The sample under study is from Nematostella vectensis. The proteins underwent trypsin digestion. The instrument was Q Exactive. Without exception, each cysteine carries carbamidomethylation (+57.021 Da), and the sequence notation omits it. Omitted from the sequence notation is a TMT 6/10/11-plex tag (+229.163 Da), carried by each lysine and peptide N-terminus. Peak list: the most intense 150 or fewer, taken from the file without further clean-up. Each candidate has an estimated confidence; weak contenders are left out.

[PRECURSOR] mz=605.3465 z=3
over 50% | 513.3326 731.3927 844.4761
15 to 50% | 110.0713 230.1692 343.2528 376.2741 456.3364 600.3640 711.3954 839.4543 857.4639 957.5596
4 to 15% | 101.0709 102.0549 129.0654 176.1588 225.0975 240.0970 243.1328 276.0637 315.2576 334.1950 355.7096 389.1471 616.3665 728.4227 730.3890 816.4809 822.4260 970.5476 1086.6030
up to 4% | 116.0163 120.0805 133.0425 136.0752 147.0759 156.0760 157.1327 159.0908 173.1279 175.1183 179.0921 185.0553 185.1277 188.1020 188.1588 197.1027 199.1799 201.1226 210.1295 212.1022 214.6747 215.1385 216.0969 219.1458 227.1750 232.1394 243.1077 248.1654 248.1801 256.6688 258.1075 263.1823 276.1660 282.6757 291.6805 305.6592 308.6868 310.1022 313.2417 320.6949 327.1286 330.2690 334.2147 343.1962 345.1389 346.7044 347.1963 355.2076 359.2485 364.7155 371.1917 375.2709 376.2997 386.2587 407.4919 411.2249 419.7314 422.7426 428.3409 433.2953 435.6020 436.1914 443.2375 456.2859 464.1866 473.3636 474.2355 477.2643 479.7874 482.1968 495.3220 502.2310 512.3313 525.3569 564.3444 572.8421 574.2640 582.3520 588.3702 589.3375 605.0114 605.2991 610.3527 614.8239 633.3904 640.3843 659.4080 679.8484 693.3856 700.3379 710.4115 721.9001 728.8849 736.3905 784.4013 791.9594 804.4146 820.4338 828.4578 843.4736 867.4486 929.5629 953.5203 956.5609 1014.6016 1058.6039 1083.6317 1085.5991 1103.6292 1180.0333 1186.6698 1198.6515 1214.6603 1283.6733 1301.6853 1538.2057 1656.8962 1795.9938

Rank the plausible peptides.
IICDLIEQSHK
Chance of being right: 99%

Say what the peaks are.
y1 376.2741
y2 513.3326
y3 600.3640
y4 728.4227
y4++ 364.7155
y5 857.4639
y6 970.5476
y7 1083.6317
y8 1198.6515
y9++ 679.8484
y10++ 736.3905
b1 343.2528
b2 456.3364
b3 616.3665
b4 731.3927
b5 844.4761
b6 957.5596
b7 1086.6030
b8 1214.6603
b9 1301.6853
y1-NH3 359.2485
y2-H2O 495.3220
y3-H2O 582.3520
y3-H2O++ 291.6805
y4-H2O 710.4115
y4-NH3 711.3954
y4-H2O++ 355.7096
y5-H2O 839.4543
y6-NH3 953.5203
y6-NH3++ 477.2643
b9-H2O 1283.6733
a1 315.2576
a2 428.3409
a3 588.3702
a5 816.4809
a6 929.5629
a7 1058.6039
a8 1186.6698
internal-QS-CO 188.1020
internal-SH-CO 197.1027
internal-LI-CO 199.1799
internal-IE-CO 215.1385
internal-QS 216.0969
internal-SH 225.0975
internal-LI 227.1750
internal-EQ-H2O 240.0970
internal-IE 243.1328
internal-EQ 258.1075
internal-CD 276.0637
internal-EQS-H2O 327.1286
internal-EQS 345.1389
internal-IEQ 371.1917
internal-ICD 389.1471
internal-EQSH 482.1968
internal-ICDL 502.2310
Imm-Q 101.0709
Imm-E 102.0549
Imm-H 110.0713
Imm-C(cam) 133.0425
tag ion 230.1692

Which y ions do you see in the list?
y1, y2, y3, y4, y5, y6, y7, y8, y9 and y10.

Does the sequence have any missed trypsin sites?
Zero missed sites.

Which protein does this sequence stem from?
Uncharacterized protein (NEMVEDRAFT_v1g91061, A7RRW9), residues 443 to 453 (other genes whose proteins hold it: 1).